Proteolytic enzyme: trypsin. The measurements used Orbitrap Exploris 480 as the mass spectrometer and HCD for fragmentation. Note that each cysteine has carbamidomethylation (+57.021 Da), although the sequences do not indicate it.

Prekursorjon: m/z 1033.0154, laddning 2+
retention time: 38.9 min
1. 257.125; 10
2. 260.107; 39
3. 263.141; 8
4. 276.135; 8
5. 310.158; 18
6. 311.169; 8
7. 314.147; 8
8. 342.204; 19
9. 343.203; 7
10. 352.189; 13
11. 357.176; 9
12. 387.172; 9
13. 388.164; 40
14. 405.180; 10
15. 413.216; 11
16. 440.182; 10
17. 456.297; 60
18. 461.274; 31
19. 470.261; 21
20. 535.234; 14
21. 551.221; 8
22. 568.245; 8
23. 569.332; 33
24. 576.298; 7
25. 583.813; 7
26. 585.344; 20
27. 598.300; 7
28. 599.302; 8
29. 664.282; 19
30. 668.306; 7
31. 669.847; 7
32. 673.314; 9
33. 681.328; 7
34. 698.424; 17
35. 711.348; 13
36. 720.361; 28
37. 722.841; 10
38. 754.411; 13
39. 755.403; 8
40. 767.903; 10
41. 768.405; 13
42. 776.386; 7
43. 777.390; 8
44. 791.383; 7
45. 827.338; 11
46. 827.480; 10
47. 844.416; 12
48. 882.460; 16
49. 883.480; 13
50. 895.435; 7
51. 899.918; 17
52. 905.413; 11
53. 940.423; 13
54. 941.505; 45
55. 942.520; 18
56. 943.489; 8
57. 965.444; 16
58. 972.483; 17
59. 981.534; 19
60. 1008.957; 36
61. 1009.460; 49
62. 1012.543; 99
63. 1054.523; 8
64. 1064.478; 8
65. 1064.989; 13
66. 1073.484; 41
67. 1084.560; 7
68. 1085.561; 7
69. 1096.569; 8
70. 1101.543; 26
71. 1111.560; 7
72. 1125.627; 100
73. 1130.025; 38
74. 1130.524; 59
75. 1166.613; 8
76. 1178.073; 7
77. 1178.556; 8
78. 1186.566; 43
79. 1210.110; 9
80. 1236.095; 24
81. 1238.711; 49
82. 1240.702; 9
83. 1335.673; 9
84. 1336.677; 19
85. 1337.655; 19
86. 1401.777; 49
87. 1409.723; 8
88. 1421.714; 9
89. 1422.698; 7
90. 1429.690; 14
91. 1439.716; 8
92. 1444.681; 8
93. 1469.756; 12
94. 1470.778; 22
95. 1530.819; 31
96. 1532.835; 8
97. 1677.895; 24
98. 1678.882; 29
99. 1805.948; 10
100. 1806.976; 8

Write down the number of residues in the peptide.
Residue count: 17.

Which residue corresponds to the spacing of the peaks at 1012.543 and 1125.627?
gap=113.084; residue=leucine or isoleucine (L/I); residue mass=113.084

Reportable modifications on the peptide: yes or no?
No.

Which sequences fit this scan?
MQQFEYIIANELEPLAR
Assignment confidence: 90%

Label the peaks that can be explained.
1125.627 y10 | 1012.543 y9 | 456.297 y4 | 1238.711 y11 | 1401.777 y12 | 941.505 y8 | 388.164 b3 | 260.107 b2 | 461.274 internal YIIA | 1530.819 y13 | 1677.895 y14 | 664.282 b5 | 698.424 y6 | 535.234 b4 | 940.423 b7 | 827.338 b6 | 405.180 internal QFE | 440.182 internal FEY | 1805.948 y15 | 357.176 internal NEL | 568.245 internal QFEY

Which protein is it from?
Terpene synthase (BHS09_31375, A0AAE6G530), residues 663 to 679 (shared; other genes: 1).

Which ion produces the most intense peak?
The signal at m/z 1125.627 corresponds to y10, namely the last 10 residues (IANELEPLAR), charge 1+.